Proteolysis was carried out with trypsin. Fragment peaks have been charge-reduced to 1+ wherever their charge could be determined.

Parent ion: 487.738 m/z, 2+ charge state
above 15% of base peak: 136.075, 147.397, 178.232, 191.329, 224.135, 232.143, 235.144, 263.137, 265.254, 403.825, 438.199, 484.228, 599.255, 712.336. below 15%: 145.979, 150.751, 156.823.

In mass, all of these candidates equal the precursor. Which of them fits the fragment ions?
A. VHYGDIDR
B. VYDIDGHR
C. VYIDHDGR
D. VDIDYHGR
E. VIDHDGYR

Option: C; peptide: VYIDHDGR. How many b and y ions does each candidate match? 1 for A, 4 for B, 6 for C, 2 for D and 1 for E.

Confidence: confident
Fragment ions:
mz,ion
136.075,Imm-Y
232.143,y2
235.144,a2
263.137,b2
438.199,y7^2
484.228,y4
599.255,y5
712.336,y6